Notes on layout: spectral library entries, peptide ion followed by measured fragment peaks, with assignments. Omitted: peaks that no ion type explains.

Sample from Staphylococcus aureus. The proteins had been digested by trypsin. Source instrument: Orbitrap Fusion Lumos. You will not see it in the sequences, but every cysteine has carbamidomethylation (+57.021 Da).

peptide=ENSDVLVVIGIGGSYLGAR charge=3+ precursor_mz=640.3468
136.075 16 immonium Y
143.117 43 internal IG-CO
171.112 29 internal IG
175.118 23 y(1)+
185.164 26 internal VL-CO
213.159 33 internal VL
226.081 21 b(2)-H2O+
228.134 16 internal GIG
244.092 11 b(2)+
270.181 22 internal VIG
303.178 40 y(3)+
312.228 12 internal VLV
313.114 14 b(3)-H2O+
369.250 11 internal VVIG
399.233 14 y(4)-NH3+
416.176 15 internal NSDV
416.261 38 y(4)+
428.141 54 b(4)-H2O+
446.155 16 b(4)+
466.752 13 y(10)-H2O++
527.209 101 b(5)-H2O+
545.223 34 b(5)+
579.325 60 y(5)+
658.304 109 b(6)+
666.356 62 y(6)+
723.378 322 y(7)+
739.363 63 b(7)-H2O+
740.349 125 b(7)-NH3+
757.373 173 b(7)+
780.400 999 y(8)+
838.422 18 b(8)-H2O+
839.420 48 b(8)-NH3+
856.439 85 b(8)+
893.483 166 y(9)+
932.501 15 y(10)-H2O+
950.506 705 y(10)+
1026.545 24 b(10)+
1063.587 131 y(11)+
1162.661 45 y(12)+
Probability correct: 0.99

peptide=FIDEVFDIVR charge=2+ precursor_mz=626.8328
120.081 175 immonium F
175.119 41 y(1)+
229.118 13 internal ID
233.165 310 a(2)+
245.077 38 internal DE
261.160 53 b(2)+
274.188 14 y(2)+
344.146 23 internal DEV
358.159 11 internal IDE
376.188 54 b(3)+
387.272 66 y(3)+
502.299 27 y(4)+
505.231 20 b(4)+
649.368 196 y(5)+
748.437 169 y(6)+
877.481 183 y(7)+
974.496 17 y(8)-H2O+
975.484 25 y(8)-NH3+
992.505 999 y(8)+
1105.585 82 y(9)+
Probability correct: 0.99

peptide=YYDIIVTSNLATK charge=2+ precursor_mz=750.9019
129.102 38 y(1)-H2O+
136.075 655 immonium Y
201.123 101 internal VT
229.118 71 internal DI
279.097 64 internal YD
299.138 566 a(2)+
319.195 137 y(3)+
327.133 197 b(2)+
342.201 45 internal DII
416.213 79 internal TSNL
442.160 999 b(3)+
527.249 147 a(4)+
546.324 75 y(5)+
555.245 112 b(4)+
633.356 125 y(6)+
734.406 421 y(7)+
833.473 813 y(8)+
946.558 715 y(9)+
1059.638 128 y(10)+
1174.671 540 y(11)+
Probability correct: 0.99